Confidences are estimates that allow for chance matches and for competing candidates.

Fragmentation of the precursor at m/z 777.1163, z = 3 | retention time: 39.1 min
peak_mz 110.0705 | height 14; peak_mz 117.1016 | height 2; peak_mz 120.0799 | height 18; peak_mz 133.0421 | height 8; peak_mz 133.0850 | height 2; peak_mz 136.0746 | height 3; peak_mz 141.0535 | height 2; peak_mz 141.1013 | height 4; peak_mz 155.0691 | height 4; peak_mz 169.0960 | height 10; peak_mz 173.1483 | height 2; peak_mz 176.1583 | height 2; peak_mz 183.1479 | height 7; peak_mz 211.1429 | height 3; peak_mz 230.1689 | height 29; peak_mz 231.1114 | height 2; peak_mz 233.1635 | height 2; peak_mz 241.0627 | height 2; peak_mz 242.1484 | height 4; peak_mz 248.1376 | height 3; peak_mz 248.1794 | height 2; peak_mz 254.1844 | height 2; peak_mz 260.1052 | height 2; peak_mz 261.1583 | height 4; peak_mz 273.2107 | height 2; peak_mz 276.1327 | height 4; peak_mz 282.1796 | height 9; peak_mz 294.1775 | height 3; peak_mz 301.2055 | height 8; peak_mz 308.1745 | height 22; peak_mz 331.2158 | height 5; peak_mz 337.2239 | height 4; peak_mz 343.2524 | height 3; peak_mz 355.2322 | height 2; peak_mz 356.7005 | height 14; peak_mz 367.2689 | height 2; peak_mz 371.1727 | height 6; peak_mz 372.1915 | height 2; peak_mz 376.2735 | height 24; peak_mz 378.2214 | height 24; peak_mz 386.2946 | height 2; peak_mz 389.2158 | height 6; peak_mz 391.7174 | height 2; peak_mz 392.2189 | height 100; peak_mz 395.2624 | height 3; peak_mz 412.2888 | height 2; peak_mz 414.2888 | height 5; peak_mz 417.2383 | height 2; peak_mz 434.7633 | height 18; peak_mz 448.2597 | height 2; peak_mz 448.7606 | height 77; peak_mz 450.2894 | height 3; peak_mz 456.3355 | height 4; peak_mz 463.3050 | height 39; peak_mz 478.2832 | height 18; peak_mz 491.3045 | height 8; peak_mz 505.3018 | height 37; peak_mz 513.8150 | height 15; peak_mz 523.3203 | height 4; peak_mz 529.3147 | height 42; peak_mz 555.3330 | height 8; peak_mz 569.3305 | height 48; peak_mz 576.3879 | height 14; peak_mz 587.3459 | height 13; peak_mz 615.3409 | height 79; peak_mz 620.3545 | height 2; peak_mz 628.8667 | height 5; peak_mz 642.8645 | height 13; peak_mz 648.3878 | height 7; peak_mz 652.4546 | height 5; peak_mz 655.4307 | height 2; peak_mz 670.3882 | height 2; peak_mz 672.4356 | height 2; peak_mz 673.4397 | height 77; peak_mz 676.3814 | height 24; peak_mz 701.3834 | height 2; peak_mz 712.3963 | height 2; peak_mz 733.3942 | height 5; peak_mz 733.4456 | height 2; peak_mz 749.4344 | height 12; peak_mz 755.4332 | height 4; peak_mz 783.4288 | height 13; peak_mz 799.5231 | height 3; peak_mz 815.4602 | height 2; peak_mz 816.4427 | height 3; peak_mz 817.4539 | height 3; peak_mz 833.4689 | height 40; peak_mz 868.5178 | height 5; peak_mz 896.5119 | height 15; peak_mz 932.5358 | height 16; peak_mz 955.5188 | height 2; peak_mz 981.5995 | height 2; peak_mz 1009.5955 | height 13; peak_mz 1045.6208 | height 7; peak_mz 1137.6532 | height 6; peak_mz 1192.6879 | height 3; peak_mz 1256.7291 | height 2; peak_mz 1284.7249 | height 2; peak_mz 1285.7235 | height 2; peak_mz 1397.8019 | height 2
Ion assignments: y1 +K(+229.16) 376.2735, y2 +S 463.3050, y3 +L 576.3879, y4 +P 673.4397, y4(2+) 337.2239, y5 +C(+57.02) 833.4689, y5(2+) 417.2383, y6 +V 932.5358, y7 +L 1045.6208, y8 +F 1192.6879, b1 +(+229.16)-T 331.2158, b2 +F 478.2832, b3 +H 615.3409, b3(2+) 308.1745, b4 +P 712.3963, b4(2+) 356.7005, b5 +A 783.4288, b5(2+) 392.2189, b6 +L 896.5119, b6(2+) 448.7606, b7 +L 1009.5955, b7(2+) 505.3018, b8 +Q 1137.6532, b8(2+) 569.3305, b9 +F 1284.7249, b9(2+) 642.8645, b10 +L 1397.8019, y4-H2O 655.4307, y5-H2O 815.4602, y5-NH3 816.4427, a2 450.2894, a3 587.3459, a5 755.4332, a6 868.5178, a7 981.5995, a9 1256.7291, PA-CO internal 141.1013, PA internal 169.0960, PL-CO internal 183.1479, PL internal 211.1429, FL-CO internal 233.1635, LQ internal 242.1484, QF-CO internal 248.1376, VC(+57.02) internal 260.1052, FL internal 261.1583, QF internal 276.1327, PAL internal 282.1796, LLQ internal 355.2322, C(+57.02)PL internal 371.1727, LQF internal 389.2158, PALL internal 395.2624, PALLQ internal 523.3203, PALLQF internal 670.3882, imm. H 110.0705, imm. F 120.0799, imm. C(cam) 133.0421, intact tag 230.1689, b9 M+1 1285.7235
Shortlist:
1. (+229.16)-TFHPALLQFLVC(+57.02)PLSK(+229.16) | 0.99
Calculated monoisotopic mass: 2328.3434 Da
Share of listed intensity explained: 78%
Measured neutral mass: 2328.327 Da
Residues the ladder does not order: none

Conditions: Cleaved with trypsin. MS/MS fragmentation: HCD.